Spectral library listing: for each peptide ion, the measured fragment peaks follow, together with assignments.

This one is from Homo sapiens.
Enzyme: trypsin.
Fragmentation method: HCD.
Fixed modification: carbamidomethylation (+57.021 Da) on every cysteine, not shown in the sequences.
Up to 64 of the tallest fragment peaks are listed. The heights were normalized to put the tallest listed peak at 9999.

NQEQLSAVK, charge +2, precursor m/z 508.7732
110.0719 <9999>
115.0502 <764>
129.1026 <5239> (y1-H2O)
130.0868 <3650> (y1-NH3)
132.0771 <3115>
133.0614 <2632>
138.0666 <1428>
147.1130 <7411> (y1)
166.0614 <6410>
175.1192 <1620>
184.0710 <1177>
203.9311 <983>
209.0550 <1066>
216.1340 <1149>
221.1035 <1612>
226.0828 <2658> (b2-NH3)
227.0657 <1276>
234.1452 <4091>
239.1138 <2010>
243.1096 <2335> (b2)
244.0930 <6435>
246.1811 <864> (y2)
249.0972 <904>
267.1096 <3025>
296.0872 <737>
305.1820 <4606>
317.2177 <959> (y3)
338.0989 <712>
350.1457 <850>
404.2512 <2590> (y4)
420.2094 <1262>
432.2472 <1356>
442.7470 <1160> (y8-H2O 2+)
465.1732 <1766>
476.7376 <641>
481.2231 <976>
483.1774 <1836> (b4-NH3)
484.1880 <774>
485.2357 <3591>
488.2592 <1809>
490.2300 <884>
491.2554 <1573>
491.7489 <1193>
494.2426 <1545>
499.2328 <5873>
517.3331 <1858> (y5)
533.2956 <1504>
559.2984 <2091>
578.2563 <803>
628.3594 <958> (y6-NH3)
645.3930 <2361> (y6)
648.3234 <1211>
660.3442 <6723>
693.2850 <3222>
711.2972 <1961>
749.3681 <3169>
756.4186 <936> (y7-H2O)
764.3255 <1066>
773.4276 <3110>
774.4346 <5253> (y7)
782.3318 <748>
850.4149 <2741>
860.3965 <1078>
912.4784 <2250>
Certainty: high, 99%

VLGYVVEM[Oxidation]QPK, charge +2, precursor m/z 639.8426
101.0719 <659> (imm(Q))
110.0719 <1477>
120.0816 <820>
129.1025 <1874> (y1-H2O)
130.0870 <983> (y1-NH3)
136.0761 <3308> (imm(Y))
147.1130 <1684> (y1)
155.0822 <2329>
166.0621 <1376>
175.1192 <1753>
183.1497 <1089>
185.1652 <9999> (a2)
187.1443 <1705>
193.0969 <1382> (internal GY-CO)
201.1240 <546>
204.6700 <625>
204.6921 <940>
210.0258 <2242>
211.1455 <583>
213.1603 <4934> (b2)
215.1403 <1106>
221.0932 <1157> (internal GY)
235.1447 <1027>
244.1660 <1404> (y2)
268.1661 <732>
270.1096 <861>
270.1824 <3657> (b3)
320.1610 <1211> (internal GYV)
334.1776 <1304> (internal LGY)
354.2150 <501> (y3-H2O)
361.1986 <2939>
405.2501 <2453> (a4)
419.2297 <655> (internal GYVV)
433.2449 <1533> (b4)
435.1640 <1056>
474.2000 <2634>
496.2818 <1086>
496.7755 <525>
519.2639 <1527> (y4)
523.2454 <570>
525.2910 <1160>
554.2368 <644>
582.2283 <650>
584.3033 <795> (y5-CH4SO)
593.2548 <622>
599.2980 <1327>
618.3256 <2829>
622.3008 <589>
630.3038 <814>
630.6699 <536>
648.3060 <2780> (y5)
683.3737 <1819> (y6-CH4SO)
747.3726 <7289> (y6)
782.4394 <1990> (y7-CH4SO)
846.4399 <6098> (y7)
990.5407 <554>
991.5371 <707>
1000.4912 <674>
1002.5276 <3957> (y9-CH4SO)
1009.5024 <920> (y8)
1011.4781 <1174>
1064.4984 <869>
1066.5255 <6479> (y9)
1181.5825 <525>
Certainty: high, 99%

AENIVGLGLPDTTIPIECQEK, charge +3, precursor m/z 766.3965
100.3770 <340>
120.0815 <205>
129.1032 <225> (y1-H2O)
147.1129 <206> (y1)
173.0926 <209> (a2)
183.1493 <769> (internal LP-CO)
200.1400 <445> (internal NI-CO)
201.0874 <572> (b2)
211.1436 <309> (internal LP)
213.0876 <253> (internal PD)
217.1343 <511>
228.1351 <489> (internal NI)
245.1288 <547>
276.1699 <226>
296.1258 <402> (internal PDT-H2O)
302.0233 <314>
313.2240 <355>
314.1359 <572> (internal PDT)
315.1306 <1888> (b3)
327.2038 <309> (internal NIV)
340.1875 <266> (internal PIE)
341.2207 <209> (internal GLGL)
373.1866 <240>
379.1610 <369>
383.1931 <224> (internal GLPD)
392.1453 <321>
397.1723 <891>
400.2203 <1021> (a4)
415.1823 <244> (internal PDTT)
418.1395 <210> (internal ECQ)
428.2157 <1024> (b4)
452.2160 <3344> (y7 2+)
452.2841 <239>
491.2163 <362>
508.7652 <206> (y8 2+)
510.2572 <655> (b5-NH3)
527.2833 <535> (b5)
528.2707 <309> (internal PDTTI)
549.2670 <347>
564.2438 <792> (y4)
567.2806 <362> (b6-NH3)
584.3038 <272> (b6)
638.2847 <227>
652.3677 <285>
680.3539 <862> (b7-NH3)
693.2864 <1335> (y5)
697.3872 <528> (b7)
698.3761 <307>
708.8494 <401>
715.8502 <375> (y12 2+)
737.3863 <774> (b8-NH3)
754.4057 <583> (b8)
757.3211 <306> (internal PIECQE)
777.3655 <218>
806.3735 <642> (y6)
850.4695 <515> (b9-NH3)
867.4902 <1116> (b9)
903.4252 <9999> (y7)
1016.4979 <456> (y8)
1117.5605 <246> (y9)
1263.6490 <234> (b13-H2O)
1287.6274 <679>
1416.6853 <246>
1430.6929 <660> (y12)
Certainty: high, 99%

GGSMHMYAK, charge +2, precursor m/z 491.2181
104.0535 <3130> (imm(M))
110.0720 <6098> (imm(H))
115.0509 <1401> (b2)
129.1029 <9516> (y1-H2O)
130.0869 <8910> (y1-NH3)
136.0759 <1222> (imm(Y))
147.1131 <9999> (y1)
174.0872 <707> (a3)
175.1192 <1249>
184.0721 <759> (b3-H2O)
193.1093 <676>
200.1397 <1051> (y2-H2O)
201.1237 <2732> (y2-NH3)
202.0826 <4072> (b3)
205.0429 <930>
218.1501 <4545> (y2)
229.1181 <884>
239.1144 <2180>
241.1121 <724> (internal MH-CO)
257.1251 <1280>
269.1065 <2737> (internal MH)
303.2041 <2673>
304.1620 <1671>
305.1646 <2839>
325.1606 <3628> (y5 2+)
356.1394 <699> (internal SMH)
366.1782 <1302>
368.1941 <3088>
368.6491 <1155>
377.1987 <3535>
381.2144 <3713> (y3)
390.6797 <1902> (y6 2+)
414.1600 <1058>
423.7088 <1098>
427.1750 <1914>
432.1694 <1352> (internal HMY)
432.7152 <1286>
434.1987 <3061> (y7 2+)
441.7211 <1280>
442.1820 <2033>
453.7020 <690> (y8-H2O 2+)
462.7091 <2507> (y8 2+)
467.2239 <967>
470.1806 <2287> (b5)
482.2480 <905>
487.1831 <671> (internal SMHM)
503.2057 <1335> (internal HMYA)
512.2550 <4653> (y4)
515.2836 <3325>
525.2249 <1221>
573.2240 <942> (a6)
583.2094 <668> (b6-H2O)
601.2258 <2922> (b6)
616.3328 <1865>
649.3150 <6264> (y5)
688.2908 <745>
736.3030 <1317>
746.2759 <837> (b7-H2O)
753.3856 <1745>
764.2868 <3130> (b7)
780.3589 <1462> (y6)
807.3293 <843> (a8)
835.3239 <2492> (b8)
867.3870 <848> (y7)
Certainty: high, 99%